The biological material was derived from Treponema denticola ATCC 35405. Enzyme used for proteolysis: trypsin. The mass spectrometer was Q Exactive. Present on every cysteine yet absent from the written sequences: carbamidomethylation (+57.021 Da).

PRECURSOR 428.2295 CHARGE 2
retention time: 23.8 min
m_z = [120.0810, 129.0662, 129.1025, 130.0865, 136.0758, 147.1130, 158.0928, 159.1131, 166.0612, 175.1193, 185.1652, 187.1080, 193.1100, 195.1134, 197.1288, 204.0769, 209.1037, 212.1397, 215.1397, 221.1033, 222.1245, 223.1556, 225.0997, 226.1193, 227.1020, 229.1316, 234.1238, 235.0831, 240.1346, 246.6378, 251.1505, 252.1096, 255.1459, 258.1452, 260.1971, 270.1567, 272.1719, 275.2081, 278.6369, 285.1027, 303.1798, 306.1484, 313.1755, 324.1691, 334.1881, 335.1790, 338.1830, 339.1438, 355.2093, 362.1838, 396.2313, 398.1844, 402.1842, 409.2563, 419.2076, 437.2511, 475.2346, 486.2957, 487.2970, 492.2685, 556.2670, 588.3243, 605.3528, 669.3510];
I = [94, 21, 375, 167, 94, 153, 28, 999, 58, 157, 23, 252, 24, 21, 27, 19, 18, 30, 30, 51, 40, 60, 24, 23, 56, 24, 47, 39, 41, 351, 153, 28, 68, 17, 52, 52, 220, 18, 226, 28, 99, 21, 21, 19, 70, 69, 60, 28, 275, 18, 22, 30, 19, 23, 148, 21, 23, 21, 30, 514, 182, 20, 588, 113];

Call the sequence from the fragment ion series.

At charge 2+, a precursor m/z of 428.2295 gives a neutral mass of 854.444 Da.

For the y series, read from the C-terminus and start from water plus a proton (19.018):
y1 175.1193: +156.1015 = R
y2 272.1719: +97.0526 = P
y3 419.2076: +147.0357 = M(+15.99)
y4 556.2670: +137.0594 = H
y5 669.3510: +113.0840 = L/I
Remainder from the last y ion to MH+: 186.10 = a mass that would fit S + V

b fragments, read from the N-terminus, starting with one proton (1.007):
b2 187.1080: +186.1007 = a mass that would fit S + V
b4 437.2511: +250.1431 = a mass that would fit H + L/I
From the last b ion to the whole peptide (MH+, less water): 400.19 = unidentified residues

Combined: [gap 186.1007]LHM[+15.9949]PR. These steps give only the mass of each gap. Each L may be isoleucine.

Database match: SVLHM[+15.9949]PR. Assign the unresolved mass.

SV weighs 186.100, for the gap of 186.1007.
Total: 854.443 Da calculated, 854.444 Da from the precursor.

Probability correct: 99%
Fragment matches: 158.0928 = y1-NH3, 159.1131 = a2, 175.1193 = y1, 187.1080 = b2, 246.6378 = y4-CH4SO^2, 255.1459 = y2-NH3, 272.1719 = y2, 278.6369 = y4^2, 303.1798 = y5-CH4SO^2, 335.1790 = y5^2, 355.2093 = y3-CH4SO, 396.2313 = parent-CH4SO^2, 398.1844 = internal-LHM[+15.9949], 402.1842 = y3-NH3, 409.2563 = a4, 419.2076 = y3, 437.2511 = b4, 492.2685 = y4-CH4SO, 556.2670 = y4, 605.3528 = y5-CH4SO, 669.3510 = y5